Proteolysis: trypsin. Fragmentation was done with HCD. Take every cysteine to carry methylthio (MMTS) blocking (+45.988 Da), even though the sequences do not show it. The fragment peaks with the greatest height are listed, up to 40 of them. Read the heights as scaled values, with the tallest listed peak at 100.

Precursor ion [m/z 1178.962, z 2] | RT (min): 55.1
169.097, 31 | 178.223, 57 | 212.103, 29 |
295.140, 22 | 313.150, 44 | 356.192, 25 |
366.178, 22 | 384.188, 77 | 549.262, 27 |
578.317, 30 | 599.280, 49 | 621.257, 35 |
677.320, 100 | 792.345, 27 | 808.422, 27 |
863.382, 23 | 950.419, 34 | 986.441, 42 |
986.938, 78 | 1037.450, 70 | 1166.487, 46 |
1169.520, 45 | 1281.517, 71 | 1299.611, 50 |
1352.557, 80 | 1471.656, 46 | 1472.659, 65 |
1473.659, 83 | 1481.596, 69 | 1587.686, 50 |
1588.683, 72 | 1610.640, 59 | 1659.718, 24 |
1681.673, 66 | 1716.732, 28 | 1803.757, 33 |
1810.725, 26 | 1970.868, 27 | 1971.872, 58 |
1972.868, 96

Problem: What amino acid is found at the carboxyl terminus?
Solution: Arginine [R].

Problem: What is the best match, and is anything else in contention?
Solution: SSGGEEEAEEADESSADGASTGER
Match confidence: very high
Runners-up: none close

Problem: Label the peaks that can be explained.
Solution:
y5: 549.262
y7: 677.320
y8: 792.345
y9: 863.382
y10: 950.419
y11: 1037.450
y12: 1166.487
y13: 1281.517
y14: 1352.557
y15: 1481.596
y16: 1610.640
y17: 1681.673
y18: 1810.725